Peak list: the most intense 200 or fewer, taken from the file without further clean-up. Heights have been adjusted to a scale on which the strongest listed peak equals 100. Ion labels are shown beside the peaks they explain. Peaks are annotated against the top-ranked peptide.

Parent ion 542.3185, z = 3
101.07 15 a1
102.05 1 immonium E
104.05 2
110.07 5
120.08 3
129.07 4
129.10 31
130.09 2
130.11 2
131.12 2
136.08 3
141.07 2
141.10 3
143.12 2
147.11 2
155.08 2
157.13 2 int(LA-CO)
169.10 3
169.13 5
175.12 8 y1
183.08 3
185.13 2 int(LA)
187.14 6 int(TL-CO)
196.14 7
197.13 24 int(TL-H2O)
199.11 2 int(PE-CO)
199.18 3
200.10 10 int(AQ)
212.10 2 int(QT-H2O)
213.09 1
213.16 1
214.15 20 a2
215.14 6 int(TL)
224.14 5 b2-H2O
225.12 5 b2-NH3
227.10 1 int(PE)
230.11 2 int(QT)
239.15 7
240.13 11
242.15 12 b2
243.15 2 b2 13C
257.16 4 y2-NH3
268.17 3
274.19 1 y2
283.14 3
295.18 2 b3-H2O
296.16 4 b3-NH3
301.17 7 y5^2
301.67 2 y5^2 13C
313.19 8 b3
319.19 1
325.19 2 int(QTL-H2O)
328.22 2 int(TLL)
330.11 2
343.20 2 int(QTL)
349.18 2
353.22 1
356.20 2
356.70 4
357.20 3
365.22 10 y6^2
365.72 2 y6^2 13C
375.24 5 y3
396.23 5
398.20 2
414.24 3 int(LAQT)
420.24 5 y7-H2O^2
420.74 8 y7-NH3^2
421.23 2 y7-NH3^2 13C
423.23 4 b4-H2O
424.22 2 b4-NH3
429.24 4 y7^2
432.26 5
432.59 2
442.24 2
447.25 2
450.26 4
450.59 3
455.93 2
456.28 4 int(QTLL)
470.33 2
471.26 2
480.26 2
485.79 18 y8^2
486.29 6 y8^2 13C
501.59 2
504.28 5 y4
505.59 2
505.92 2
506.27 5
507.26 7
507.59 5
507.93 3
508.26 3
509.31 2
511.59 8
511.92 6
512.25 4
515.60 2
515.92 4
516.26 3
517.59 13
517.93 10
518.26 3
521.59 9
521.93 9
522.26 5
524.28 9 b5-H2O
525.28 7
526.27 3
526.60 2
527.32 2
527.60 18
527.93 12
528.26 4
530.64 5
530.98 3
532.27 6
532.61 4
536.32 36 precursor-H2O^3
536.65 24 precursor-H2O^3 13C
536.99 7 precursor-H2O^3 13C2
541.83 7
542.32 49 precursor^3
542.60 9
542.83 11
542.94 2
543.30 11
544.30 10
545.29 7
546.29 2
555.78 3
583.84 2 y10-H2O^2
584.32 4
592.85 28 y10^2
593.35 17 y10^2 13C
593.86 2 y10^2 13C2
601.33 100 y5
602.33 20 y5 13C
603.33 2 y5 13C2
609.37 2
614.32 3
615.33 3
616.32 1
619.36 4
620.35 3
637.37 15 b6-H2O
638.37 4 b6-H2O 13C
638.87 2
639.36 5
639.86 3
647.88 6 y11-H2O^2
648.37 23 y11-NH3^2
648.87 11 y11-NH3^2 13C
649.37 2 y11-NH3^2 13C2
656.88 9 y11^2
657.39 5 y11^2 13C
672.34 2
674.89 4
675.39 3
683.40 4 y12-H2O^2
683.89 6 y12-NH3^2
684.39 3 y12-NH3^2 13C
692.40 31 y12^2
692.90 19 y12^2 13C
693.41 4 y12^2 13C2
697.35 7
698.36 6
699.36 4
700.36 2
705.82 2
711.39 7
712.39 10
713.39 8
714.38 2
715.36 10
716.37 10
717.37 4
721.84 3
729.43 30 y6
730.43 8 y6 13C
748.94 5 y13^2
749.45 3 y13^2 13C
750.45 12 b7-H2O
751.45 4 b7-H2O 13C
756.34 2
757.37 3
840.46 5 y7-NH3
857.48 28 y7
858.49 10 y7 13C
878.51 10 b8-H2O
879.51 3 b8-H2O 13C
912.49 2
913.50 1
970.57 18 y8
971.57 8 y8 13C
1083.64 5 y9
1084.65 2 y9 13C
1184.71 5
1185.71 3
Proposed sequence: QLAQTLLQKPETVR [very strong]
Modified residues: none
Elemental formula: C71H125N21O22
Precursor error: +1.8 ppm
Cleavages seen: 13 of 13
Protein's organism: Akkermansia muciniphila

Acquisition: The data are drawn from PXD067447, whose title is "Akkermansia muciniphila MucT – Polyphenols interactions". The sample comes from Akkermansia muciniphila ATCC BAA-835. Sample conditions: strain: MucT (ATCC BAA-835); material: cells; medium: basal medium; treatment: vehicle control; time: 12 h. Proteins were digested with trypsin. MS2 spectra: HCD, acquired on Orbitrap Exploris 480.